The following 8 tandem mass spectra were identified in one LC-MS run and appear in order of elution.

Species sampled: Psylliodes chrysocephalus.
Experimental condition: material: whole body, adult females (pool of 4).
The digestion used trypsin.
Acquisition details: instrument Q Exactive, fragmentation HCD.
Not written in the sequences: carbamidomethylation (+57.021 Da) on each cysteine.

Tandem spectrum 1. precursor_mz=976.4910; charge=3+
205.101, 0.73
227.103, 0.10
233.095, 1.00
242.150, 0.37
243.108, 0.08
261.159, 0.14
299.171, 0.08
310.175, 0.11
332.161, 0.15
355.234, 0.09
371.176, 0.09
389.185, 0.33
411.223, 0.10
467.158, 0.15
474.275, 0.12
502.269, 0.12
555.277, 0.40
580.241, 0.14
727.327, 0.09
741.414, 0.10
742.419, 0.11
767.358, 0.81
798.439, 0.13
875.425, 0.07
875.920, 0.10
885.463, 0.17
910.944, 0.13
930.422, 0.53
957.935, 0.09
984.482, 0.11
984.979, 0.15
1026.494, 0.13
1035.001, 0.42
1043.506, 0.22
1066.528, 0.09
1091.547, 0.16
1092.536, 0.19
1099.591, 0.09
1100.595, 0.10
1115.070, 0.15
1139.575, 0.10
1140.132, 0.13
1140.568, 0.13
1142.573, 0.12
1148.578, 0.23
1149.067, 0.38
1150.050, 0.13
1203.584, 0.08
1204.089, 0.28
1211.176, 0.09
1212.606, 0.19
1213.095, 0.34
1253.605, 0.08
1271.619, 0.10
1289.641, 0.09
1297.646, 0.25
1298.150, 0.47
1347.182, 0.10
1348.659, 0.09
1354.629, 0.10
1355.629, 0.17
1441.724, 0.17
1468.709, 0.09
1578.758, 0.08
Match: TMVGIQNITFAGNHGLEVIYPDGSTYK isolated at M+2, 98%
Explained intensity: 66%
Cleavages seen: 18 of 26
Protein: Trehalose 6-phosphate phosphatase (PSYICH_LOCUS522, A0A9P0G3K2)
Species: Psylliodes chrysocephalus
Neutral mass: 2926.451 Da (M+2 peak)
Assigned peaks:
a2 205.10
b2 233.10
internal IQ 242.15
internal QN 243.11
internal GIQ 299.17
y2 310.18
b3 332.16
b4-18 371.18
b4 389.19
y3 411.22
a5 474.28
b5 502.27
y5 555.28
y7 767.36
y16^2 875.43
y16^2 13C 875.92
y17^2 910.94
y8 930.42
y18^2 984.48
y18^2 13C 984.98
y19^2 1035.00
y9 1043.51
y20^2 1091.55
y10 1142.57
y22-18^2 1203.58
y22-17^2 1204.09
y22^2 1212.61
y11-18 1253.61
y11 1271.62
y24^2 1297.65
y24^2 13C 1298.15
y25^2 1347.18
y13 1441.72

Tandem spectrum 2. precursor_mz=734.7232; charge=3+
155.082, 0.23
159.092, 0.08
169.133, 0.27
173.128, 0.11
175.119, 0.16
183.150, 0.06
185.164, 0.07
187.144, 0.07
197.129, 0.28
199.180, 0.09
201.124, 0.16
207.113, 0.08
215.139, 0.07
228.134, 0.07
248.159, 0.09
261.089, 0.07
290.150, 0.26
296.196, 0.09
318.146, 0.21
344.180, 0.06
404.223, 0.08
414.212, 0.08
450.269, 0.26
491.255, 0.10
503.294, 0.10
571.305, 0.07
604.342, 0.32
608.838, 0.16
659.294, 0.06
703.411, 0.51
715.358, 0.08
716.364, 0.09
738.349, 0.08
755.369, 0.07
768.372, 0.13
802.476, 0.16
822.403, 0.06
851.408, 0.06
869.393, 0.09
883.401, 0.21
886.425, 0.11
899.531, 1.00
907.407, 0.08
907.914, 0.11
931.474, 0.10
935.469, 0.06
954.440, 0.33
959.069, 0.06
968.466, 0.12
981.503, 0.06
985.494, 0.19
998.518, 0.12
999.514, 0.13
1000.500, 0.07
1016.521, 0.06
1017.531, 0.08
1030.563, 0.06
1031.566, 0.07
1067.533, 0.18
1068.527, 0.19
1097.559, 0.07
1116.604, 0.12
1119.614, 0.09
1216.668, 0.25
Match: VMQNWLNVPGYPVVTVTQR isolated at M+1, 99%
Explained intensity: 58%
Cleavages seen: 11 of 18
Protein: Aminopeptidase (PSYICH_LOCUS12118, A0A9P0D8E9)
Species: Psylliodes chrysocephalus
Neutral mass: 2201.148 Da (M+1 peak)
Assigned peaks:
internal PG 155.08
W immonium 159.09
internal VP-28 169.13
internal VT-28 173.13
y1 175.12
internal VP 197.13
internal VT 201.12
internal LN 228.13
internal PVV 296.20
internal PGY 318.15
y3 404.22
internal NWL 414.21
y8^2 450.27
y4 503.29
y5 604.34
y11^2 608.84
b5 659.29
y6 703.41
y7 802.48
b7-17 869.39
b7 886.43
y8 899.53
b8-17 968.47
b8 985.49
y10 1119.61
y11 1216.67

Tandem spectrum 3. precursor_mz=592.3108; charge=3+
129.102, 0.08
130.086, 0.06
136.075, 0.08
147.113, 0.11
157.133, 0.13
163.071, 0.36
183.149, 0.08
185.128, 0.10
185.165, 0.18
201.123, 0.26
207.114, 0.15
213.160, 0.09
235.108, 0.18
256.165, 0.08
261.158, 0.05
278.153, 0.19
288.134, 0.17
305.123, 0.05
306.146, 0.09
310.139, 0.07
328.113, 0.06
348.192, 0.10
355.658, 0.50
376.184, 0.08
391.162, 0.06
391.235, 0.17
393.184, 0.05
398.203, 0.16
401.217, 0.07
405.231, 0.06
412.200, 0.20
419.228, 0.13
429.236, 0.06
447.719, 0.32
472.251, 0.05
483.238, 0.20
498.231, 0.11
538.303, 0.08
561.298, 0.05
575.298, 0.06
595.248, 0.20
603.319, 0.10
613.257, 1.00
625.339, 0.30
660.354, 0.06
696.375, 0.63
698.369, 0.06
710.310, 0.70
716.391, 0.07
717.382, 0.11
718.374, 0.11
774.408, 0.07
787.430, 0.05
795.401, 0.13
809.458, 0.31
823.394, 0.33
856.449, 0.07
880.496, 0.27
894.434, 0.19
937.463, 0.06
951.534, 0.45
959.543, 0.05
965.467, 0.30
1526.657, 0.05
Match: ERPDDPIAALASFLMK isolated at M+1, 99%
Explained intensity: 76%
Cleavages seen: 12 of 15
Protein: Dpy-30-like protein (PSYICH_LOCUS4060, A0A9P0G918)
Species: Psylliodes chrysocephalus
Neutral mass: 1773.911 Da (M+1 peak)
Assigned peaks:
y1-18 129.10
y1-17 130.09
y1 147.11
internal IA-28 157.13
internal IA 185.13
internal SF-28 207.11
internal SF 235.11
internal IAA 256.17
internal FL 261.16
y2 278.15
internal ASF-18 288.13
internal ASF 306.15
internal PDD 328.11
internal SFL 348.19
b6^2 355.66
y3 391.24
y7^2 405.23
b7^2 412.20
internal LASF 419.23
b8^2 447.72
b9^2 483.24
b4 498.23
y4 538.30
b11^2 575.30
b5-18 595.25
b5 613.26
y5 625.34
y6 696.38
b6 710.31
a7 795.40
y7 809.46
b7 823.39
y8 880.50
b8 894.43
y9 951.53
b9 965.47

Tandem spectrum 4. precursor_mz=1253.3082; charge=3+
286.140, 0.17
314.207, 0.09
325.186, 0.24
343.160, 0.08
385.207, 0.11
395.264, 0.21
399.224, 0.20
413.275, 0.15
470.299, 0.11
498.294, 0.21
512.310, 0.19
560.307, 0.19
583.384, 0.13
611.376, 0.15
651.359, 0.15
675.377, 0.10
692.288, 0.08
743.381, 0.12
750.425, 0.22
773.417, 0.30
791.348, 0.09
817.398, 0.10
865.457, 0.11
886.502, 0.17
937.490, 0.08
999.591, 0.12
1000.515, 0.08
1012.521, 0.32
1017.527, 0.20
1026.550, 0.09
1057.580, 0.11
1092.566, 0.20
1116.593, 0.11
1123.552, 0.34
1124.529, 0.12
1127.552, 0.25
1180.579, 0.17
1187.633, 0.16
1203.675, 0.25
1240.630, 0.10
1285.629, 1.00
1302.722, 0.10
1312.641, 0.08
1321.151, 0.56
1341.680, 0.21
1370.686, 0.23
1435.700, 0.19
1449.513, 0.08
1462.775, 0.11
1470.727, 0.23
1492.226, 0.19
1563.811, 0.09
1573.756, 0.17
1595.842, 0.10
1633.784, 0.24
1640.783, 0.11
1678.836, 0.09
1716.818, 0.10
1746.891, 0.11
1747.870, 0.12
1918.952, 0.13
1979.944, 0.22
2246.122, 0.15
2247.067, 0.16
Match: ILVDGLYNEVAPLNPTETALYETIDFDVNAYRK isolated at M+1, 99%
Explained intensity: 61%
Cleavages seen: 19 of 32
Protein: Peptidase M20 dimerisation domain-containing protein (PSYICH_LOCUS504, A0A9P0CKF8)
Species: Psylliodes chrysocephalus
Neutral mass: 3756.903 Da (M+1 peak)
Assigned peaks:
internal DGL 286.14
internal PLN 325.19
internal NEV 343.16
internal LVDG 385.21
a5 470.30
b5 498.29
a6 583.38
b6 611.38
y5 651.36
y6 750.43
y13^2 817.40
y7 865.46
b9-17 1000.52
y8 1012.52
b9 1017.53
b10 1116.59
y19^2 1123.55
y9 1127.55
y20^2 1180.58
b11 1187.63
y10 1240.63
y22^2 1285.63
y23-17^2 1312.64
y23^2 1321.15
y11 1341.68
y24^2 1370.69
y12 1470.73
y26^2 1492.23
y27^2 1573.76
y13 1633.78
y14 1746.89
y16 1918.95
y19 2246.12

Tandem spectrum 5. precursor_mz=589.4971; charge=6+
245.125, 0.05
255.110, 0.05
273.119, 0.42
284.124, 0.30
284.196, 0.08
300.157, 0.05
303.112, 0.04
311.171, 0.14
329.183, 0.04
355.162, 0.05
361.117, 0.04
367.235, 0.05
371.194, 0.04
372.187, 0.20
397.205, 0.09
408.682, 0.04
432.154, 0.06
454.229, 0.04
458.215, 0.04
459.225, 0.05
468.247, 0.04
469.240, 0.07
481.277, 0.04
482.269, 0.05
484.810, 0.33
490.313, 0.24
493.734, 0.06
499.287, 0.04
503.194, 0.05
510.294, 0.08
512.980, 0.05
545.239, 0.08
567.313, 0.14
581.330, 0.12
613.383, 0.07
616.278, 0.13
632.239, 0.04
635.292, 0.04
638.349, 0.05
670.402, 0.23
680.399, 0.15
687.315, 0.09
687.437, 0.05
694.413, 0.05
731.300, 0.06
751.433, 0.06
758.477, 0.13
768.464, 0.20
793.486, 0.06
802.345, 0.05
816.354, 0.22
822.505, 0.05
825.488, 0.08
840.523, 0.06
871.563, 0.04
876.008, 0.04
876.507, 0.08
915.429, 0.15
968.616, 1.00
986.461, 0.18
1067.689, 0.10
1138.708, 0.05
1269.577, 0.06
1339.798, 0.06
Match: ALAECAAEVAPDALIGIITNPVNSAVPIAAEVLKK isolated at M+3, 99%
Explained intensity: 77%
Cleavages seen: 18 of 34
Protein: Malate dehydrogenase, mitochondrial (PSYICH_LOCUS1346, A0A9P0CJV0)
Species: Psylliodes chrysocephalus
Neutral mass: 3530.939 Da (M+3 peak)
Assigned peaks:
internal NSA-18 255.11
internal NSA 273.12
internal APD 284.12
internal LIG 284.20
internal AEV 300.16
internal CAA 303.11
internal NPV 311.17
internal ITN 329.18
internal APDA 355.16
internal AEC 361.12
internal AAEV 371.19
internal VNSA 372.19
internal AECA 432.15
internal PVNSA 469.24
y9^2 484.81
internal PDALI 510.29
b5 545.24
internal PDALIG 567.31
internal PIAAEV 581.33
y12^2 613.38
b6 616.28
y13^2 670.40
b7 687.32
y6 687.44
y7 758.48
y15^2 768.46
b8 816.35
y16^2 825.49
y8 871.56
y17^2 876.01
y17^2 13C 876.51
b9 915.43
y9 968.62
b10 986.46
y10 1067.69
y11 1138.71
b13 1269.58
y13 1339.80

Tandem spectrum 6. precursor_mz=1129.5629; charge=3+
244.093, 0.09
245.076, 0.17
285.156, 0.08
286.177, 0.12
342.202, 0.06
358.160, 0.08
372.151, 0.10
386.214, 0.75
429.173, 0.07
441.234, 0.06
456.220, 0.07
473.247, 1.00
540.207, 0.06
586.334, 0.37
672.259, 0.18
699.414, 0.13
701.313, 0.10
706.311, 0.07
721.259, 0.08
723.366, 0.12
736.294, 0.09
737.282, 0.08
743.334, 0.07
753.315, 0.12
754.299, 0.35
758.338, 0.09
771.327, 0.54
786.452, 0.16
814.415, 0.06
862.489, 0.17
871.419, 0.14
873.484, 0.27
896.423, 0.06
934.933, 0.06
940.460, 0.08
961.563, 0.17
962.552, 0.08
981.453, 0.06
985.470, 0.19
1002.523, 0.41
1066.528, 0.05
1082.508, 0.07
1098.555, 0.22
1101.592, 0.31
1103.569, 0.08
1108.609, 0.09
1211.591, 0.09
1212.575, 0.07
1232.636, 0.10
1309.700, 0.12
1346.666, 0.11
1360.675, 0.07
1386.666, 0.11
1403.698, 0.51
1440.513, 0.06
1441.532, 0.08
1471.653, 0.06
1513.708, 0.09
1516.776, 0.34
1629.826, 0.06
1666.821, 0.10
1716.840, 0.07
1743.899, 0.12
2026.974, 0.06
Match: NEQGQDVPLTEMEGINILGNMVESSILSPNR isolated at M+2, 90%
Explained intensity: 67%
Cleavages seen: 21 of 30
Protein: Tyrosinase copper-binding domain-containing protein (PSYICH_LOCUS2862, A0A9P0CNQ5)
Species: Psylliodes chrysocephalus
Neutral mass: 3385.667 Da (M+2 peak)
Assigned peaks:
b2 244.09
y5-17^2 285.16
b3 372.15
y3 386.21
b4 429.17
internal PLTE 441.23
y4-17 456.22
y4 473.25
b5-17 540.21
y5 586.33
b6 672.26
y6 699.41
internal PLTEME 701.31
a7 743.33
b7-18 753.32
b7-17 754.30
b7 771.33
y7 786.45
y8 873.48
b9 981.45
y9 1002.52
b10 1082.51
y10 1101.59
y11 1232.64
y12 1346.67
y13-17 1386.67
y13 1403.70
b13 1471.65
y14 1516.78
y16 1743.90

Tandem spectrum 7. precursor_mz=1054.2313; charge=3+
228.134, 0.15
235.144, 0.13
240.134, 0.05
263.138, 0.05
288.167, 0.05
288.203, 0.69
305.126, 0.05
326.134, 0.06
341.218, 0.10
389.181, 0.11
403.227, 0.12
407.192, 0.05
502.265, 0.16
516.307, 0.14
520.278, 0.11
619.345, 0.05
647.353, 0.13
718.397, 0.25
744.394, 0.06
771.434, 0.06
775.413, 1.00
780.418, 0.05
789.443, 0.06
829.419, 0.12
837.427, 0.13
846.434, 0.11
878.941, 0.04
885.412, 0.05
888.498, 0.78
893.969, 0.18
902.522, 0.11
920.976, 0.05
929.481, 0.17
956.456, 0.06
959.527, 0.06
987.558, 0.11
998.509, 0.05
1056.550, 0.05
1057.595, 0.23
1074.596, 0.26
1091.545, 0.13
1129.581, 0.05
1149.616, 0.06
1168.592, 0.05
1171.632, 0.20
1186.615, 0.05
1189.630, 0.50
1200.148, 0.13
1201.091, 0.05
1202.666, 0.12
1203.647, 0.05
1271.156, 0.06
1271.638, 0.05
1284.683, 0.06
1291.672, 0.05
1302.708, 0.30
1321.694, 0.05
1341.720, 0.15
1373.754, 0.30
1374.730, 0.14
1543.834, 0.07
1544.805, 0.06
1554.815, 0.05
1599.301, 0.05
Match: YVGSIVGLIGKDPMENLAIDSVLGAMLDIR isolated at M+1, 99%
Explained intensity: 75%
Cleavages seen: 21 of 29
Protein: glutathione transferase (PSYICH_LOCUS2825, A0A9P0CIJ5)
Species: Psylliodes chrysocephalus
Neutral mass: 3159.672 Da (M+1 peak)
Assigned peaks:
internal NL 228.13
a2 235.14
b2 263.14
y2 288.20
internal GLIG 341.22
b4-18 389.18
y3 403.23
b4 407.19
b5-18 502.27
y4 516.31
b5 520.28
b6 619.35
y5 647.35
y6 718.40
b8-18 771.43
y7 775.41
b15^2 780.42
b8 789.44
b16^2 837.43
y8 888.50
b17^2 893.97
b9 902.52
b18-17^2 920.98
b18^2 929.48
y9 987.56
y10 1074.60
y21^2 1129.58
y11-18 1171.63
y11 1189.63
b12 1202.67
y24^2 1271.16
y12-18 1284.68
y12 1302.71
y13 1373.75

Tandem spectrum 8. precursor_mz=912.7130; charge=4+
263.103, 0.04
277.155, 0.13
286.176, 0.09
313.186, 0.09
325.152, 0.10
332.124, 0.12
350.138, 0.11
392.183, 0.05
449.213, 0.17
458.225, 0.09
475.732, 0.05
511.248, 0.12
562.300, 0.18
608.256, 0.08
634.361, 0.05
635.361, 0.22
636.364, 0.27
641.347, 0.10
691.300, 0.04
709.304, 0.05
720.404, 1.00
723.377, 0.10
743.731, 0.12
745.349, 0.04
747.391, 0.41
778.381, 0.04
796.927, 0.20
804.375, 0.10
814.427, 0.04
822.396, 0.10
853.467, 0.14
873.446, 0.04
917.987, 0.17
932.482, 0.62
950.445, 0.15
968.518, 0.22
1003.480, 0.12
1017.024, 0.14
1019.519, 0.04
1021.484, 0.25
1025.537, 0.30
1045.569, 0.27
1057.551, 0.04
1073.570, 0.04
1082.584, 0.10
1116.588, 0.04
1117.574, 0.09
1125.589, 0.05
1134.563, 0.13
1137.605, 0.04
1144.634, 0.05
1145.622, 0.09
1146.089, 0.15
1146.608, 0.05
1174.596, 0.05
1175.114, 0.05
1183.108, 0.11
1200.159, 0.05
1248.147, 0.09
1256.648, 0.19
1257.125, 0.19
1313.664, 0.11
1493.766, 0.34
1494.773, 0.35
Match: LYDDTTLQAIFDSLNTELVPDHVLPDPSITFR isolated at M+2, 99%
Explained intensity: 72%
Cleavages seen: 21 of 31
Protein: Indole-3-acetaldehyde oxidase (PSYICH_LOCUS2280, A0A9P0CKE7)
Species: Psylliodes chrysocephalus
Neutral mass: 3646.823 Da (M+2 peak)
Assigned peaks:
internal FD 263.10
b2 277.16
internal LQA 313.19
b3 392.18
internal VPDH 449.21
y8-17^2 458.23
internal PDHVL 562.30
b5 608.26
y11^2 641.35
b6-18 691.30
b6 709.30
y6 720.40
y13^2 747.39
y14^2 796.93
b7-18 804.38
b7 822.40
y15^2 853.47
y16^2 917.99
y8 932.48
b8 950.45
y17^2 968.52
b9-18 1003.48
y18-17^2 1017.02
b9 1021.48
y18^2 1025.54
y9 1045.57
y19-17^2 1073.57
y20-18^2 1116.59
y20^2 1125.59
b10 1134.56
y10 1144.63
y21-17^2 1174.60
y21^2 1183.11
y22^2 1256.65
y13 1493.77
y13 13C 1494.77